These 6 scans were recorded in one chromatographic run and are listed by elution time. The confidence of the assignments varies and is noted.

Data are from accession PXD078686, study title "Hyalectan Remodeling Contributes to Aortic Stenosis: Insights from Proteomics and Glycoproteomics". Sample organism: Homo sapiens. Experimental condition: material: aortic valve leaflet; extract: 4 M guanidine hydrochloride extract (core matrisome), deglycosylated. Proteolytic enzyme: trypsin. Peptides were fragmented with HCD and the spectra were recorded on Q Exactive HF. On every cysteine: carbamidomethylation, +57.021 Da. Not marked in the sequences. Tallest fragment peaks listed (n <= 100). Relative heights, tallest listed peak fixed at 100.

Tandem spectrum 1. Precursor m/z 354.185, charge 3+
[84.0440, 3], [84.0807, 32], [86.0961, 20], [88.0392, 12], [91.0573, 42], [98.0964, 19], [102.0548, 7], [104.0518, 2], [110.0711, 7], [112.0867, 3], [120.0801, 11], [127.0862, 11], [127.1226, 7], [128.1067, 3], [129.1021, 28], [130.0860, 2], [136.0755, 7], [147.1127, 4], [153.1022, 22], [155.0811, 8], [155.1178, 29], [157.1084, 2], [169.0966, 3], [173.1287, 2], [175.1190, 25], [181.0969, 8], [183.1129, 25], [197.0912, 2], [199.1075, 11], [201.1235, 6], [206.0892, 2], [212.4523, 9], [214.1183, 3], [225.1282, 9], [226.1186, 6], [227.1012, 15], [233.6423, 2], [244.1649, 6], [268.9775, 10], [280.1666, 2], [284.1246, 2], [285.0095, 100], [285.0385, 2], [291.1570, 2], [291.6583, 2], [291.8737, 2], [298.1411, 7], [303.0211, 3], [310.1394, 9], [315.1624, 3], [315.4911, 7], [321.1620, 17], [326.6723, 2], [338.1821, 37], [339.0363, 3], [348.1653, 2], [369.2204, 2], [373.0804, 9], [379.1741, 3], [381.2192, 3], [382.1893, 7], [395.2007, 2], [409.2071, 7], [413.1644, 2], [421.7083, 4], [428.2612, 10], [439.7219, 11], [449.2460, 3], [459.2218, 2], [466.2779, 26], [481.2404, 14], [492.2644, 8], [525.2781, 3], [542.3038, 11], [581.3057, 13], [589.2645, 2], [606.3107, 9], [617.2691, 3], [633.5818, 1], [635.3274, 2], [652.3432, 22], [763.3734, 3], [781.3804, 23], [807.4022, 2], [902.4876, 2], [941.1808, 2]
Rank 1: [Delta:H(2)C(2)]-VGPEADKYR
Estimated probability: 55%
Lower-ranked matches: something else - 45%
Explained peaks:
84.04 → imm E-H2O
84.08 → imm K-NH3
88.04 → imm D
98.10 → a1
102.05 → imm E
112.09 → imm R-NH3
136.08 → imm Y
155.12 → a2
157.11 → y1-H2O
175.12 → y1
183.11 → b2
225.13 → y3-NH3^2
233.64 → y3^2
280.17 → b3
284.12 → GPE internal
291.16 → y4^2
298.14 → PEA internal
326.67 → y5^2
338.18 → y2
382.19 → y6-H2O^2
409.21 → b4
413.16 → PEAD internal
439.72 → y7^2
449.25 → y3-NH3
459.22 → y8-H2O^2
466.28 → y3
581.31 → y4
652.34 → y5
763.37 → y6-H2O
781.38 → y6

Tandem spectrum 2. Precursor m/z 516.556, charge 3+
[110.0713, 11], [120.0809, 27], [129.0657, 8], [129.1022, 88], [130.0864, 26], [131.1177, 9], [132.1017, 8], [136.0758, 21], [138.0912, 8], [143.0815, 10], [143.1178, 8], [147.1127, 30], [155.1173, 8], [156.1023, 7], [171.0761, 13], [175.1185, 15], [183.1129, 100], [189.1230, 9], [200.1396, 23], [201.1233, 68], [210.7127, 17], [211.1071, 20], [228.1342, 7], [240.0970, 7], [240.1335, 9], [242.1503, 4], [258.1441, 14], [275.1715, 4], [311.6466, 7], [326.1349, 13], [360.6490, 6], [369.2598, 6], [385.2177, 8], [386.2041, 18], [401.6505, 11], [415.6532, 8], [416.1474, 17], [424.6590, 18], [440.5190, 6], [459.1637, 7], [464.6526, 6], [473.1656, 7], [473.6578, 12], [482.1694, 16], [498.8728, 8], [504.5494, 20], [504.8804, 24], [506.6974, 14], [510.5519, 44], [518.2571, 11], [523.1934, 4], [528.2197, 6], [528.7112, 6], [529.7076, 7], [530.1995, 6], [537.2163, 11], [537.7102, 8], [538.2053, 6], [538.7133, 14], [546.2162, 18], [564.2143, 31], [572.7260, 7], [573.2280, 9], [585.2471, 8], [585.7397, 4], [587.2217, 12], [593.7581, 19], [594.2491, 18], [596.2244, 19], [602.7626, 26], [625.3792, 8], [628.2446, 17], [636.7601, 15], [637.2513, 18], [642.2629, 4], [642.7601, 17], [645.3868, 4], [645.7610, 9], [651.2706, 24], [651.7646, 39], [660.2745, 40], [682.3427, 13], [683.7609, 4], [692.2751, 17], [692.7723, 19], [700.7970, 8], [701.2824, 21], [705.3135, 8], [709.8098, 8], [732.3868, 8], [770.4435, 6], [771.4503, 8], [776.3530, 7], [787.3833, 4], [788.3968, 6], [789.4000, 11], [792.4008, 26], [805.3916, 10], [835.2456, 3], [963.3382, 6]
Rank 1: EVDLKDYEDQQK, carrying a calcium ion in place of two protons (+37.947 Da) at an undetermined site
Estimated probability: 90%
Explained peaks:
129.10 → y1-H2O
130.09 → y1-NH3
136.08 → imm Y
138.09 → y2^2
147.11 → y1
201.12 → a2
211.11 → b2-H2O
258.14 → y2-NH3
275.17 → y2
326.13 → b3-H2O
385.22 → y3-H2O
386.20 → y3-NH3
415.65 → y6-H2O^2
416.15 → y6-NH3^2
424.66 → y6^2
440.52 → y10^3
473.17 → y7-H2O^2
473.66 → y7-NH3^2
482.17 → y7^2
506.70 → b8-H2O^2
510.55 → precursor-H2O^3
518.26 → y4
537.22 → y8-H2O^2
537.71 → y8-NH3^2
546.22 → y8^2
564.21 → b9-H2O^2
593.76 → y9-H2O^2
594.25 → y9-NH3^2
602.76 → y9^2
628.24 → b10-H2O^2
637.25 → b10^2
651.27 → y10-H2O^2
651.76 → y10-NH3^2
660.27 → y10^2
682.34 → b6-H2O
692.28 → b11-H2O^2
692.77 → b11-NH3^2
700.80 → y11-H2O^2
701.28 → b11^2
709.81 → y11^2
963.34 → y7

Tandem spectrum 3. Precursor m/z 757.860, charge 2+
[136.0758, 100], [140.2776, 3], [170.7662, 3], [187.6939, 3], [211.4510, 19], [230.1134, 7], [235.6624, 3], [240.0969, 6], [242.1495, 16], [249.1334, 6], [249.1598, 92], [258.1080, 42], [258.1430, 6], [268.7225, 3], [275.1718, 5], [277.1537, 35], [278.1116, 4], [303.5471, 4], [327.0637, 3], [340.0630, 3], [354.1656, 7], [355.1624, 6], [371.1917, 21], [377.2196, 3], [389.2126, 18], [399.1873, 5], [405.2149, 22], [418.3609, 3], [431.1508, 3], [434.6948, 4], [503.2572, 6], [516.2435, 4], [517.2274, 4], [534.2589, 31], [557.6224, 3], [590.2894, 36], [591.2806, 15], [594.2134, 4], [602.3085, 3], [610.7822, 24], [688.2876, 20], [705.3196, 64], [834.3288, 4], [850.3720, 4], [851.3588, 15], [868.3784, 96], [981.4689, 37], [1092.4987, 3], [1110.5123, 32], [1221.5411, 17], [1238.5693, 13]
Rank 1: YLQEIYN[Deamidated]SNNQK
Estimated probability: 75%
Lower-ranked matches: YLQEIYNSN[Deamidated]NQK - 15%
The peaks do not settle the modification site.
Explained peaks under the best match:
136.08 → imm Y
230.11 → QE-CO internal
240.10 → QE-H2O internal
242.15 → LQ internal
249.16 → a2
258.11 → QE internal
258.14 → y2-NH3
275.17 → y2
277.15 → b2
371.19 → LQE internal
377.22 → a3
389.21 → y3
405.21 → b3
431.15 → N[Deamidated]SNN internal
434.69 → y7^2
503.26 → y4
516.24 → b4-H2O
517.23 → b4-NH3
534.26 → b4
590.29 → y5
610.78 → y10-H2O^2
688.29 → y6-NH3
705.32 → y6
850.37 → y7-H2O
851.36 → y7-NH3
868.38 → y7
981.47 → y8
1092.50 → y9-H2O
1110.51 → y9
1221.54 → y10-NH3
1238.57 → y10

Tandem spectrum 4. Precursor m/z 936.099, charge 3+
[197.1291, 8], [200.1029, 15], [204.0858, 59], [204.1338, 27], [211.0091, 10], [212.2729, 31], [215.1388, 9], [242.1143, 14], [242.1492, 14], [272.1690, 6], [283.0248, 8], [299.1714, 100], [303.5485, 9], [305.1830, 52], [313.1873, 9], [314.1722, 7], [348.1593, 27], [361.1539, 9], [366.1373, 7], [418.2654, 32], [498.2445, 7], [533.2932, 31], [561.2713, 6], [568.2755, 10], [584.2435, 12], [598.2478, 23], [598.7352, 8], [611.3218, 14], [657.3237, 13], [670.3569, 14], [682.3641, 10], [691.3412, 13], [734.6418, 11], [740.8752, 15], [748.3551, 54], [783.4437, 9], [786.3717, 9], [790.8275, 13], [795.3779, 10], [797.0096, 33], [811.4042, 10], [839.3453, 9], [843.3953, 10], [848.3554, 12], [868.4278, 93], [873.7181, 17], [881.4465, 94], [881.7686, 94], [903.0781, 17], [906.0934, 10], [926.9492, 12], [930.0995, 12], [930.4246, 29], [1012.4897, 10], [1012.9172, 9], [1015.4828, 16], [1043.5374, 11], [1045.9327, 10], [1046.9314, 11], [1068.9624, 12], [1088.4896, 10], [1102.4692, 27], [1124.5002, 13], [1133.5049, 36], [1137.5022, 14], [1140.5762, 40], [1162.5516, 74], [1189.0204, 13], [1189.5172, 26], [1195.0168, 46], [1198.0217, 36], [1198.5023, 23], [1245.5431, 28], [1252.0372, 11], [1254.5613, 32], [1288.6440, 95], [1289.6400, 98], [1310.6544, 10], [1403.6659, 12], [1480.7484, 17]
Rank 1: VAQLEAQCQEPCKDTVQIHDITGK plus a calcium ion in place of two protons (+37.947 Da), site not determined
Estimated probability: 40%
Lower-ranked matches: something else - 60%
Explained peaks:
204.13 → y2
299.17 → b3
305.18 → y3
313.19 → AQL internal
314.17 → LEA internal
418.27 → y4
533.29 → y5
670.36 → y6
783.44 → y7
790.83 → b13^2
839.35 → b14-H2O^2
848.36 → b14^2
903.08 → y23^3
930.10 → precursor-H2O^3
930.42 → precursor-NH3^3
1068.96 → b18^2
1124.50 → y19-H2O^2
1133.50 → y19^2
1137.50 → b19^2
1189.02 → y20-H2O^2
1189.52 → y20-NH3^2
1195.02 → b20^2
1198.02 → y20^2
1245.54 → y21-H2O^2
1254.56 → y21^2

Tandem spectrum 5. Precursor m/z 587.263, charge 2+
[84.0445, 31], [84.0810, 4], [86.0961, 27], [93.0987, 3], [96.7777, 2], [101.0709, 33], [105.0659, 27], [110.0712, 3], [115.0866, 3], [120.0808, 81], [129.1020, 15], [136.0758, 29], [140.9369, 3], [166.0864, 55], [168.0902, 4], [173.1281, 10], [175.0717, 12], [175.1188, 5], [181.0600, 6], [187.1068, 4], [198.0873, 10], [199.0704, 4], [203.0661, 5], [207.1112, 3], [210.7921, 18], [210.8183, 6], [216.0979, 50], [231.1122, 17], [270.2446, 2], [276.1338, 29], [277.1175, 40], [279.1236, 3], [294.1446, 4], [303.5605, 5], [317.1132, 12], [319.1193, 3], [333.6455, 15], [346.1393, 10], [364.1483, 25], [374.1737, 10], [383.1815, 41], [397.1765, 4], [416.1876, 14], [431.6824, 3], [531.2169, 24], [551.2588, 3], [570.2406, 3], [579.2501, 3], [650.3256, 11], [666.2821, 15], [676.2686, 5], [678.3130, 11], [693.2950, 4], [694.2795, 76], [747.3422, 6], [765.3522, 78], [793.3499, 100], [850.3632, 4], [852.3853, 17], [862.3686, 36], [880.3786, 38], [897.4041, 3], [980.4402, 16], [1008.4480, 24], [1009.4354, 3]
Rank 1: DSGRDYVSQF
Estimated probability: 99%
Explained peaks:
84.04 → imm Q-NH3
101.07 → imm Q
120.08 → imm F
136.08 → imm Y
166.09 → y1
175.07 → a2
187.11 → VS internal
198.09 → SQ-H2O internal
203.07 → b2
216.10 → SQ internal
276.13 → y2-H2O
277.12 → y2-NH3
294.14 → y2
364.15 → y3-NH3
397.18 → b7^2
416.19 → b4
531.22 → b5
666.28 → a6
676.27 → b6-H2O
694.28 → b6
765.35 → a7
793.35 → b7
852.39 → a8
862.37 → b8-H2O
880.38 → b8
897.40 → y7-NH3
980.44 → a9
1008.45 → b9

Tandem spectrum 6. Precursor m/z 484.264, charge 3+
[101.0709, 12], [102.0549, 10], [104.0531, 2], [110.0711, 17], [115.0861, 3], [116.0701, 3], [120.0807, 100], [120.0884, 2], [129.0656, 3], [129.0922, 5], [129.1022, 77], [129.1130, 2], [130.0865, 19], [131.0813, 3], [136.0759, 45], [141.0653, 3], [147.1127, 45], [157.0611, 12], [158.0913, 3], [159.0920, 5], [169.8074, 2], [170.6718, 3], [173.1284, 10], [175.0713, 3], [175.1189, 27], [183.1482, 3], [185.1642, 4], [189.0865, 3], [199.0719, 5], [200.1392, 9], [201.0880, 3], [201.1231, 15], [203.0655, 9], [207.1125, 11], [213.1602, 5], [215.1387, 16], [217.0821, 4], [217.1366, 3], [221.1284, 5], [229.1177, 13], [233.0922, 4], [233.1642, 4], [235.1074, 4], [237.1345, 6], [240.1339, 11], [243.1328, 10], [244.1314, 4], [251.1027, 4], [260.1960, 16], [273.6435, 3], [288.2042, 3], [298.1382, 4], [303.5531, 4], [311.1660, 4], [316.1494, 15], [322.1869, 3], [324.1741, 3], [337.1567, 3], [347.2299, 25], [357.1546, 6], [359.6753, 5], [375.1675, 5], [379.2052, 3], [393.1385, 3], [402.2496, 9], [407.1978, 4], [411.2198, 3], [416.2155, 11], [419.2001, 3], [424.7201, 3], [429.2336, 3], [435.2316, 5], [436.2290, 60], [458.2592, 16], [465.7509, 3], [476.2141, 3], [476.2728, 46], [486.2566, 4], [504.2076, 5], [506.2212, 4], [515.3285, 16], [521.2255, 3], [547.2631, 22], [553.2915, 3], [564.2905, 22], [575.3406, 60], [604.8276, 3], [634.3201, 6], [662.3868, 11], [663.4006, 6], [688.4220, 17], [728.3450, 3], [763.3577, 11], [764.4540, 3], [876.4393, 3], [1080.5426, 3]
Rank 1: LEKN[Deamidated]YNLVESLK
Estimated probability: 90%
Lower-ranked matches: LEKNYN[Deamidated]LVESLK - 10%
The peaks do not settle the modification site.
Explained peaks under the best match:
102.05 → imm E
129.10 → y1-H2O
130.09 → y1-NH3
136.08 → imm Y
147.11 → y1
215.14 → a2
243.13 → b2
260.20 → y2
298.14 → VES-H2O internal
316.15 → VES internal
347.23 → y3
393.14 → N[Deamidated]YN internal
429.23 → LVES internal
458.26 → y4-H2O
476.27 → y4
486.26 → b4
506.22 → N[Deamidated]YNL internal
575.34 → y5
604.83 → y10^2
688.42 → y6
763.36 → b6
876.44 → b7
1080.54 → y9